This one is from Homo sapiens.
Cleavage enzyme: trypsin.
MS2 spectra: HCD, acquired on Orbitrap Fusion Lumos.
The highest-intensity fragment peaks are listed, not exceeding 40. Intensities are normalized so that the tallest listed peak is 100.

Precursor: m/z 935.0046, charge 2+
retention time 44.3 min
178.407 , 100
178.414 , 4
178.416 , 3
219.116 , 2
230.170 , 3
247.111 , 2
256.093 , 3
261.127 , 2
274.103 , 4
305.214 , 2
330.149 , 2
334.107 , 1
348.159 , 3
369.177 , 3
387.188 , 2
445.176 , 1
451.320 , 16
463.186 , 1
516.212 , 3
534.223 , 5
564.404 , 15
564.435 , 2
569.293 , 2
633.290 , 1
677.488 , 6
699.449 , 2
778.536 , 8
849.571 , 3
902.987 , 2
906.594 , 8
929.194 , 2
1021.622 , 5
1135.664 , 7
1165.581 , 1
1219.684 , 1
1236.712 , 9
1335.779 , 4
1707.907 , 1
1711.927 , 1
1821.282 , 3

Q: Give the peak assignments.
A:
M[Oxidation]V-CO internal 219.116
M[Oxidation]V internal 247.111
b3-H2O 256.093
LM[Oxidation] internal 261.127
b3 274.103
intact tag 305.214
SLM[Oxidation]-H2O internal 330.149
SLM[Oxidation] internal 348.159
b4-H2O 369.177
b4 387.188
y1 451.320
b5-H2O 516.212
b5 534.223
y2 564.404
b6-CH4SO 569.293
b6 633.290
y3 677.488
y4 778.536
y5 849.571
y6 906.594
y7 1021.622
y8 1135.664
y9-NH3 1219.684
y9 1236.712
y10 1335.779

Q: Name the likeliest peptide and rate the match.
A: DASLM[Oxidation]VTNDGATILK[TMTpro]
Estimated probability: 0.99